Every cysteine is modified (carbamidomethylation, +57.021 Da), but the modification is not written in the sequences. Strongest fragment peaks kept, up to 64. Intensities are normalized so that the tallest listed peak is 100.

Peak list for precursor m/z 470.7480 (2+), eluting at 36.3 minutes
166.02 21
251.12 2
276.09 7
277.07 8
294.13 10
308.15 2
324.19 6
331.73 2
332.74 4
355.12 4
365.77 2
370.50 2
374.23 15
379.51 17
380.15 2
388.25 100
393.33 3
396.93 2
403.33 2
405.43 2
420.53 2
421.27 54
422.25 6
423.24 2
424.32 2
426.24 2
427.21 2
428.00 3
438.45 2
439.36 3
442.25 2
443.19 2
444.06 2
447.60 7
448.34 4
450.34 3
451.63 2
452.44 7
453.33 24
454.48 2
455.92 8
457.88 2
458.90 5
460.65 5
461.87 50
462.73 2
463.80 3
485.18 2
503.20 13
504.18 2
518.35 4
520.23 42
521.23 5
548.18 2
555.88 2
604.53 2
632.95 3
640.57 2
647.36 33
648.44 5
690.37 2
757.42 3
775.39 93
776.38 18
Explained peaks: y1 +F 166.02 | y2 +Q 294.13 | y4 +PE 520.23 | y6 +GL 690.37 | b2 +LH 251.12 | b4 +GL 421.27 | b5 +P 518.35 | b6 +E 647.36 | b7 +Q 775.39 | b7++ 388.25 | y2-H2O 276.09 | y2-NH3 277.07 | y4-NH3 503.20 | b7-H2O 757.42 | precursor-H2O++ 461.87 | b4 isotope 422.25 | y4-NH3 isotope 504.18 | y4 isotope 521.23 | b6 isotope 648.44 | b7 isotope 776.38
Sequence: LHGLPEQF
Match probability: 99%
Modified residues: none
Elemental formula: C44H65N11O12
Mass error: +0.0 ppm
Intensity explained: 74%
Bonds covered: 5 of 7
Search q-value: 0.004
Protein match: DNA topoisomerase 2-beta (TOP2B, Q02880)
Protein's organism: Homo sapiens
Stretches of unproven order: L1-H2, G3-L4

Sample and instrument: Species sampled: Homo sapiens. Experimental condition: strain: HEK293 (protein source); material: recombinant deubiquitinated TOP2B protein, gel band; method: nano C18 LC-MS/MS, LTQ-Orbitrap Velos Pro, CID top-10. Enzymatic digestion was performed using trypsin. Fragmentation: CID. The fragment scans are low resolution (about ±0.5 m/z).